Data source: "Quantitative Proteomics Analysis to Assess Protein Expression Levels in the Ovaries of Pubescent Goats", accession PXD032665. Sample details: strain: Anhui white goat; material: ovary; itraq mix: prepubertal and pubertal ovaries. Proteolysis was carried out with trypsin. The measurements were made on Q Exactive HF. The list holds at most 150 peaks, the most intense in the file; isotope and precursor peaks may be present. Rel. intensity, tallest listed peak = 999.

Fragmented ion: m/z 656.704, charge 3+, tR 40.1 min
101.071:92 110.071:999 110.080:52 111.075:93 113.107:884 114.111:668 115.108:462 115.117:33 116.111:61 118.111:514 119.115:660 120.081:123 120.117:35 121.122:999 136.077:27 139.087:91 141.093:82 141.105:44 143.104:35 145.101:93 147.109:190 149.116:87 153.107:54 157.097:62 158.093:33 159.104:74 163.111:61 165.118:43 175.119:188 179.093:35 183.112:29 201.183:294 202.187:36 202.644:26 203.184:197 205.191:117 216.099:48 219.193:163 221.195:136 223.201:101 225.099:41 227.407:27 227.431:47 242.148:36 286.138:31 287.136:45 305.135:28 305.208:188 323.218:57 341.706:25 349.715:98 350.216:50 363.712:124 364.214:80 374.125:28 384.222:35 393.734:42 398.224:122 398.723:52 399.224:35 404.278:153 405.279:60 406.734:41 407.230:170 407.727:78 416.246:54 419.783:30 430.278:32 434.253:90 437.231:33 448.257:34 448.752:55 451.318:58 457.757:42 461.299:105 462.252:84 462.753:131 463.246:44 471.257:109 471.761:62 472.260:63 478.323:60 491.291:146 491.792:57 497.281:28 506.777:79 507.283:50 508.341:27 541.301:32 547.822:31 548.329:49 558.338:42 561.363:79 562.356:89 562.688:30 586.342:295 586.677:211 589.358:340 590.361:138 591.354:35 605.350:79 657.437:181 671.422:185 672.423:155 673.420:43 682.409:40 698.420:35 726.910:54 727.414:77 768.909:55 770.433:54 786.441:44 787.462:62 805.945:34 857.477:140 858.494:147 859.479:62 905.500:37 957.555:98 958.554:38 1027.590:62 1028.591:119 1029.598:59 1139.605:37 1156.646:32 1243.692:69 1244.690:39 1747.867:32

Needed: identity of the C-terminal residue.
R, arginine.

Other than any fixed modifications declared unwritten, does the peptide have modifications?
Yes, this peptide has an iTRAQ 8-plex tag on the N-terminus.

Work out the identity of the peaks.
ion	m/z
y(1)+	175.119
y(4)+	430.278
y(5)+	558.338
y(6)+	671.422
y(7)+	786.441
y(7)++	393.734
y(8)+	857.477
y(10)+	1027.590
b(1)+	404.278
b(2)+	461.299
b(3)+	589.358
b(4)++	363.712
b(5)++	407.230
b(6)++	471.257
b(7)++	506.777
y(1)-NH3+	158.093
y(5)-NH3+	541.301
b(5)-H2O++	398.224
b(6)-H2O++	462.252
b(6)-NH3++	462.753
a(3)+	561.363
internal AVA	242.148
internal VAD	286.138
internal SQA	287.136
internal LQAA	384.222
internal VADL	399.224
imm. Q	101.071
imm. H	110.071
tag reporter	113.107
tag reporter	114.111
tag reporter	115.108
tag reporter	115.117
tag reporter	116.111
tag reporter	118.111
tag reporter	119.115
tag reporter	120.117
tag reporter	121.122
imm. H M+1	111.075
b(4)++ M+1	364.214
b(5)-H2O++ M+1	398.723
b(1)+ M+1	405.279
b(5)++ M+1	407.727
b(6)++ M+1	471.761
b(6)++ M+2	472.260
b(7)++ M+1	507.283
b(3)+ M+1	590.361
y(6)+ M+1	672.423
y(6)+ M+2	673.420

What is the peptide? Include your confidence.
(+304.21)-VGQHSQAVADLQAALR, 99%

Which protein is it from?
Superkiller complex protein 3 (SKIC3, A0A452F9I1), residues 577 to 592 (other genes whose proteins hold it: 1).

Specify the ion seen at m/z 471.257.
Ion b(6)++ is the peak at m/z 471.257: the first 6 residues (VGQHSQ), charge 2+.

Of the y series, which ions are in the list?
y1, y4, y5, y6, y7, y8 and y10.